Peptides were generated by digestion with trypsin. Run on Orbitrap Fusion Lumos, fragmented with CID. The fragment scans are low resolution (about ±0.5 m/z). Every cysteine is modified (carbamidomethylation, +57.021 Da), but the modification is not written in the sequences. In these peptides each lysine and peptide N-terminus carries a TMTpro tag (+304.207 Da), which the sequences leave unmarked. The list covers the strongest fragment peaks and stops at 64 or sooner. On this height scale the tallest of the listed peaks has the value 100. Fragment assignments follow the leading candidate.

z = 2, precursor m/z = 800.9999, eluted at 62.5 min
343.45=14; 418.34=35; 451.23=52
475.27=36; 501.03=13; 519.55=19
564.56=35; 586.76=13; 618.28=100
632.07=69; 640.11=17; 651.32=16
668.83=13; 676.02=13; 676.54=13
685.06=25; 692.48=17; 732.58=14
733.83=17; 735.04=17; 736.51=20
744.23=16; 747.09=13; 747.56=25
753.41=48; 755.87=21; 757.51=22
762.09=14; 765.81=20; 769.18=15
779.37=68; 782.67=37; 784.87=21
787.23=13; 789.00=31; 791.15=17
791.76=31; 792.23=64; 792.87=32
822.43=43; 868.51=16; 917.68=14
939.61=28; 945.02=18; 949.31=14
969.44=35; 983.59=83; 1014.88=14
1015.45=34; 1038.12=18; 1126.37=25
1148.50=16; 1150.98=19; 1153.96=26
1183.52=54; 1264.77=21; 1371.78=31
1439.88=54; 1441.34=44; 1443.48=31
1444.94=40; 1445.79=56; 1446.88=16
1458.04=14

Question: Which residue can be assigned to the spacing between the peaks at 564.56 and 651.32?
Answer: The distance between the peaks is 86.76, which fits the residue mass of serine (S), 87.03.

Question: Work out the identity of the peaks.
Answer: 451.23 [y1 +K]; 564.56 [y2 +L]; 651.32 [y3 +S]; 822.43 [y5 +GN]; 969.44 [y6 +F]; 1183.52 [y8 +TL]; 418.34 [b1 +L]; 779.37 [b4 +TLF]; 792.23 [prec-H2O++]; 792.87 [prec-NH3++]

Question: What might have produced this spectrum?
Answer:
1. LTLFGNSLK: firm

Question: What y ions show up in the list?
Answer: y1, y2, y3, y5, y6 and y8.